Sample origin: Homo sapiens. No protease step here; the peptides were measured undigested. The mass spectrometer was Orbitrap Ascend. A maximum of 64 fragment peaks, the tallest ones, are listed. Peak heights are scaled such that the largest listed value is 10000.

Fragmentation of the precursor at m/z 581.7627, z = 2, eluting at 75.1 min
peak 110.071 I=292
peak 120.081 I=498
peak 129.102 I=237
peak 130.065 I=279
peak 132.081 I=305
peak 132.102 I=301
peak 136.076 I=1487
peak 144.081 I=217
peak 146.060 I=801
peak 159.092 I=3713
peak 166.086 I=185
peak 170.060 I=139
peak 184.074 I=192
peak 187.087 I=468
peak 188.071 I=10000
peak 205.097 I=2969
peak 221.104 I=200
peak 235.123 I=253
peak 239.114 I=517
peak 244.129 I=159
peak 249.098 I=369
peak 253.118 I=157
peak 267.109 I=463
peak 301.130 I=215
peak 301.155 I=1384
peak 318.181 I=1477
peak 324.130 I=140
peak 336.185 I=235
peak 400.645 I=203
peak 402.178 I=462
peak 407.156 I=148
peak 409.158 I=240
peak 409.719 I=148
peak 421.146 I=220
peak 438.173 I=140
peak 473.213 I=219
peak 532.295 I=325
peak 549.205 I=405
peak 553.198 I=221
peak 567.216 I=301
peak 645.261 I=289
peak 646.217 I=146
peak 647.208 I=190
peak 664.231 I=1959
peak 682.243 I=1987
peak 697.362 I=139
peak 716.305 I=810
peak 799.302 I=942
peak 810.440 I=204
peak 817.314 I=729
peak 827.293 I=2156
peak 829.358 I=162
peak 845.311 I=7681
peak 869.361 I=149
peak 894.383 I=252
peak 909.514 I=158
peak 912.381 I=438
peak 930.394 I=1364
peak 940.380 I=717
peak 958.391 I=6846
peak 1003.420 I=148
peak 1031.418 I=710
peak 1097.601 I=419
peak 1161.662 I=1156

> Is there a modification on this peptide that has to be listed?
No, none.

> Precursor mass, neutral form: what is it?
A neutral mass of 1161.511 Da follows from (m/z − 1.00728) × 2.

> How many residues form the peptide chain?
Length: 10 residues.

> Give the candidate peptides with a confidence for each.
THYAGDAEWL [0.99]

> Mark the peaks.
110.071 -> immonium H | 132.102 -> y1 | 136.076 -> immonium Y | 159.092 -> immonium W | 221.104 -> b2-H2O | 239.114 -> b2 | 318.181 -> y2 | 402.178 -> b3 | 473.213 -> b4 | 645.261 -> b6 | 716.305 -> b7 | 1003.420 -> a9 | 1031.418 -> b9
Probable co-eluting peptide: EHGDQDYIW/2 at m/z 581.74, with 205.097 -> y1 | 267.109 -> b2 | 324.130 -> b3 | 567.216 -> b5 | 682.243 -> b6 | 845.311 -> b7 | 958.391 -> b8